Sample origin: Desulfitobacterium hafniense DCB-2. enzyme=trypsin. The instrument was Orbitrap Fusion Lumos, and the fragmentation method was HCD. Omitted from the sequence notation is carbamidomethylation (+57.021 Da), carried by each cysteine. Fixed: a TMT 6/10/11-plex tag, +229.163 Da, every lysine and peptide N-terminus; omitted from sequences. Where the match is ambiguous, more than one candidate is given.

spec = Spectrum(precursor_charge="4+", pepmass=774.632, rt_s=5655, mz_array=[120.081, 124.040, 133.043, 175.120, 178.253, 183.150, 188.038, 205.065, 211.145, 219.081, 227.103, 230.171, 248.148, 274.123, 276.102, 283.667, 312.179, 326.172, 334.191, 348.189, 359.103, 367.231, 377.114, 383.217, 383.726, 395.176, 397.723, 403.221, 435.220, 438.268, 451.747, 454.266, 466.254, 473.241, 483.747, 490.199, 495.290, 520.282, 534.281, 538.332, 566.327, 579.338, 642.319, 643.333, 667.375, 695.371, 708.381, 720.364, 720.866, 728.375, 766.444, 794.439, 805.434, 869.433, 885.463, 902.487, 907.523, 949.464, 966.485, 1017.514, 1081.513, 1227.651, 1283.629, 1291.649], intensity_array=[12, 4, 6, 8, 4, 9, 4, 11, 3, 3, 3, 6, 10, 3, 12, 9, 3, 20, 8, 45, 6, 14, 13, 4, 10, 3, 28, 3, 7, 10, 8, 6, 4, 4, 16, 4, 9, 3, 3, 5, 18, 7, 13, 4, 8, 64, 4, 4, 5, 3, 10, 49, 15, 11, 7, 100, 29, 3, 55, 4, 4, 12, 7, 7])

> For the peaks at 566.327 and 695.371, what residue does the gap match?
Gap 129.044: glutamate (E), residue mass 129.043.

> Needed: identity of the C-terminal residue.
It is arginine (R).

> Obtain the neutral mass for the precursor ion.
Using (m/z − 1.00728) × 4, the mass is 3094.499 Da.

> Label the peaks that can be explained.
175.120,y1+
312.179,y2+
383.217,y3+
643.333,y5+
869.433,y7+
435.220,y7++
966.485,y8+
483.747,y8++
1081.513,y9+
1291.649,y11+
367.231,b1+
438.268,b2+
495.290,b3+
248.148,b3++
566.327,b4+
283.667,b4++
695.371,b5+
348.189,b5++
794.439,b6+
397.723,b6++
907.523,b7+
454.266,b7++
534.281,b8++
1283.629,b10+
642.319,b10++
720.364,b12++
466.254,y4-CH4SO+
579.338,y5-CH4SO+
708.381,y6-CH4SO+
805.434,y7-CH4SO+
403.221,y7-CH4SO++
902.487,y8-CH4SO+
949.464,y8-NH3+
451.747,y8-CH4SO++
1017.514,y9-CH4SO+
1227.651,y11-CH4SO+
538.332,a4+
667.375,a5+
766.444,a6+
183.150,int. PL-CO
205.065,int. GM[+15.9949]
211.145,int. PL
219.081,int. M[+15.9949]A
227.103,int. PE
274.123,int. IC
276.102,int. GM[+15.9949]A
326.172,int. PLD
359.103,int. CTD-H2O
377.114,int. CTD
473.241,int. FPLD
490.199,int. ICTD
520.282,int. PLDPP
120.081,imm. F
133.043,imm. C(cam)
230.171,whole tag
720.866,b12++ iso1

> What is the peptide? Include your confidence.
1. HAGAEVICTDVGM[+15.9949]AFPLDPPELM[+15.9949]AHR, 0.99

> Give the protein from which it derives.
Nicotinate-nucleotide--dimethylbenzimidazole phosphoribosyltransferase (cobT, B8G2F3), residues 122 to 147.

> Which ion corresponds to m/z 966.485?
The ion y8+ gives the peak at m/z 966.485; it corresponds to the last 8 residues (PPELMAHR), charge 1+.